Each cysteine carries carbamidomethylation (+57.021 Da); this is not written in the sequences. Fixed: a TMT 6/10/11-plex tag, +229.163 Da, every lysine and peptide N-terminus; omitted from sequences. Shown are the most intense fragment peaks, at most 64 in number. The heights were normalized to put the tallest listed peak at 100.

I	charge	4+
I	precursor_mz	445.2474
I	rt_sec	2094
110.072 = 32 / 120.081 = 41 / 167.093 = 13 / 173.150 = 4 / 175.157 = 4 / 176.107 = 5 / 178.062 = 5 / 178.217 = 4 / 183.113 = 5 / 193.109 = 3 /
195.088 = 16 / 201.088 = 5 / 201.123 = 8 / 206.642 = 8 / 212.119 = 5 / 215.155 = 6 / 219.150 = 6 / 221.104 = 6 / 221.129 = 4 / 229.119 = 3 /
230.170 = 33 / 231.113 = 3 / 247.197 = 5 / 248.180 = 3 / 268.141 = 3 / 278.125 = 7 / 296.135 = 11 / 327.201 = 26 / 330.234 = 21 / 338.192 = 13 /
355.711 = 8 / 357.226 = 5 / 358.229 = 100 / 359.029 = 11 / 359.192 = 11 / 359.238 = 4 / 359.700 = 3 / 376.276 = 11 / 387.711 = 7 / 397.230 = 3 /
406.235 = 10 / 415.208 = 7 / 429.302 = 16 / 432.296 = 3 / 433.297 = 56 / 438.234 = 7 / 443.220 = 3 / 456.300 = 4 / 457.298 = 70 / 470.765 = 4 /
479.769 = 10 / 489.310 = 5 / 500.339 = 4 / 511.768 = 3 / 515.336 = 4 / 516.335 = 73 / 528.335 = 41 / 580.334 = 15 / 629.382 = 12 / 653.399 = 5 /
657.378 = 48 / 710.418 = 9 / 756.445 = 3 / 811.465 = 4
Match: QVAEVFTGHM[+15.9949]GK, 99%
PTMs: oxidation on M10 | Elemental formula: C73[13C]8H130N18[15N]2O22S | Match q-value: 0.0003 | Termini: one end was not made by the enzyme
Fragment ions: 376.276 = y1 +K, 433.297 = y2 +G, 580.334 = y3 +M[+15.9949], 387.711 = y5^2+ +GH, 438.234 = y6^2+ +T, 511.768 = y7^2+ +F, 358.229 = b1 +Q, 457.298 = b2 +V, 528.335 = b3 +A, 657.378 = b4 +E, 756.445 = b5 +V, 516.335 = y3-64, 710.418 = y5-64, 355.711 = y5-64^2+, 811.465 = y6-64, 406.235 = y6-64^2+, 479.769 = y7-64^2+, 330.234 = a1, 429.302 = a2, 500.339 = a3, 629.382 = a4, 167.093 = int(GH-28), 195.088 = int(GH), 201.088 = int(AE), 201.123 = int(EV-28), 229.119 = int(EV), 278.125 = int(TGH-18), 296.135 = int(TGH), 110.072 = immonium H, 120.081 = immonium F, 230.170 = tag ion

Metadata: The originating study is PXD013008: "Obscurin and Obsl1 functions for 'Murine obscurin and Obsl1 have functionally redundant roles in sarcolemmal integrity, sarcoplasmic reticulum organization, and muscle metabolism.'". The analysed material came from Mus musculus. The sample: run type: fraction series; material: soleus muscle. Digestion protease: trypsin. Fragmentation: HCD; instrument: LTQ Orbitrap Elite.